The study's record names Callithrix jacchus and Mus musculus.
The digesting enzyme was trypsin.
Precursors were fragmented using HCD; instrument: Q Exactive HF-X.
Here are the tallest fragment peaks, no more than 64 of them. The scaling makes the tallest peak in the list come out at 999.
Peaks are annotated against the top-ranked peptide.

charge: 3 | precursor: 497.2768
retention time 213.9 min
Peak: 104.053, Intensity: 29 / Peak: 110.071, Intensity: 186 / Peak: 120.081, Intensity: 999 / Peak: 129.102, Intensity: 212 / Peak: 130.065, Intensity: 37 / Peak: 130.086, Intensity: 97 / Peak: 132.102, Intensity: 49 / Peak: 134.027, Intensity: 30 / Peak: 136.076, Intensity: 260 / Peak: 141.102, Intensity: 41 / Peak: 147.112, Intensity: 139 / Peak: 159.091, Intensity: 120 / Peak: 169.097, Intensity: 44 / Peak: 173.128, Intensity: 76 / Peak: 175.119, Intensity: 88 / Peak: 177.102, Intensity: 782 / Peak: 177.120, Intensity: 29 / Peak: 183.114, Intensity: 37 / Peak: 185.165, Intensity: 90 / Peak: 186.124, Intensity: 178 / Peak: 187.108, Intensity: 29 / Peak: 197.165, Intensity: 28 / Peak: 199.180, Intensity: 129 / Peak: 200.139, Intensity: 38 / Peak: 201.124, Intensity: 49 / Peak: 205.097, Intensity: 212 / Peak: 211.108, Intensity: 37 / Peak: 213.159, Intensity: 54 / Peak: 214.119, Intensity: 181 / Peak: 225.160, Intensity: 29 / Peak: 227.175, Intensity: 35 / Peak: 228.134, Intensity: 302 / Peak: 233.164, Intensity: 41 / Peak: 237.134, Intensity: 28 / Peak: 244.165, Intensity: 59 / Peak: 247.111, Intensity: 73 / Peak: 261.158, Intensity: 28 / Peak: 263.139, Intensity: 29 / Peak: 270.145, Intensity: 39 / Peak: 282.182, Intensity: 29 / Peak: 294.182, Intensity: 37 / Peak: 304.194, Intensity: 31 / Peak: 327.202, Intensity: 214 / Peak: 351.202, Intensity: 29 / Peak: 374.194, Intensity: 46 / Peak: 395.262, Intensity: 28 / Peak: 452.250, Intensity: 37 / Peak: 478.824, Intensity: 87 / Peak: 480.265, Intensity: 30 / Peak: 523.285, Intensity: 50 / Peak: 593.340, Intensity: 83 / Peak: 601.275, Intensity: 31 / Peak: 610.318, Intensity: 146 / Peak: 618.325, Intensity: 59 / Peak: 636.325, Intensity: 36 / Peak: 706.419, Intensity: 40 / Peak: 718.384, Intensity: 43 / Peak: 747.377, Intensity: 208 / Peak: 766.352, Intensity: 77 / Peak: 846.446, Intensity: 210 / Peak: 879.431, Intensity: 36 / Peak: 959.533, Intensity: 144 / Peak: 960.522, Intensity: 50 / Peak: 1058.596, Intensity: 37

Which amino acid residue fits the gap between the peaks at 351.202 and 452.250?
Here the gap is 101.048, a match for threonine (T) with its residue mass of 101.048.

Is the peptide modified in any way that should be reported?
None to report.

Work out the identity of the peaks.
m/z 147.11: y1 +K
m/z 294.18: y2 +F
m/z 351.20: y3 +G
m/z 452.25: y4 +T
m/z 523.29: y5 +A
m/z 610.32: y6 +S
m/z 747.38: y7 +H
m/z 374.19: y7(2+)
m/z 846.45: y8 +V
m/z 959.53: y9 +I
m/z 480.27: y9(2+)
m/z 1058.60: y10 +V
m/z 205.10: b2 +GF
m/z 129.10: y1-H2O
m/z 130.09: y1-NH3
m/z 177.10: a2
m/z 185.17: int. VI-CO
m/z 186.12: int. NV-CO
m/z 200.14: int. LN-CO
m/z 213.16: int. VI
m/z 214.12: int. NV
m/z 228.13: int. LN
m/z 233.16: int. FL-CO
m/z 237.13: int. VH
m/z 261.16: int. FL
m/z 327.20: int. LNV
m/z 110.07: H immonium
m/z 120.08: F immonium

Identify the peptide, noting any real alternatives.
  GFLNVIVHSATGFK (prob. 0.99)

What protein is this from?
BCR activator of RhoGEF and GTPase (BCR, F7HKT7, Callithrix jacchus), residues 911 to 924.

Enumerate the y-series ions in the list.
y1, y2, y3, y4, y5, y6, y7, y8, y9 and y10.